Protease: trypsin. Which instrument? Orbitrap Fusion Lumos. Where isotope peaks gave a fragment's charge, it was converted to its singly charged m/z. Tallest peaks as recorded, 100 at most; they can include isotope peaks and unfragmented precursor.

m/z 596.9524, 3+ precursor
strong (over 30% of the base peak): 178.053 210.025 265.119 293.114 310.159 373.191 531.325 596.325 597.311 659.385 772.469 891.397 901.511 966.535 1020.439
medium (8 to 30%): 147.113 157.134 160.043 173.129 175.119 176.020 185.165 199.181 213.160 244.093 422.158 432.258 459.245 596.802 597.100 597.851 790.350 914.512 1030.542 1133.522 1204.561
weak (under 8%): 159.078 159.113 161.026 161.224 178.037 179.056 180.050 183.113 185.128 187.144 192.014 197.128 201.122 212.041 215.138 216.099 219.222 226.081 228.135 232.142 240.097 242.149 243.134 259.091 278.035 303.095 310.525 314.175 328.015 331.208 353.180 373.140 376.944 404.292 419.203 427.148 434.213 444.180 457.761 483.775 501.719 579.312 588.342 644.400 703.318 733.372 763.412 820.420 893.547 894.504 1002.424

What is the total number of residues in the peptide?
Peptide length = 15 residues.

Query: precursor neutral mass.
Using (m/z − 1.00728) × 3, the mass is 1787.835 Da.

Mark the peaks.
175.119: y1 | 185.165: a2 | 213.160: b2 | 459.245: y3 | 501.719: y8-H2O++ | 703.318: y5 | 790.350: y6 | 891.397: y7 | 1002.424: y8-H2O | 1020.439: y8 | 1133.522: y9 | 1204.561: y10

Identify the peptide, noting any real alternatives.
VLNEEALETSEDHFR [very strong, 99%]

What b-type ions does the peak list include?
b2.

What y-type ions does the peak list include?
y1, y3, y5, y6, y7, y8, y9 and y10.

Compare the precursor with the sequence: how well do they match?
The theoretical m/z is 596.9515, which gives an error of +1.5 ppm.

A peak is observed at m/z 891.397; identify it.
m/z 891.397 represents y7, namely the last 7 residues (TSEDHFR), charge 1+.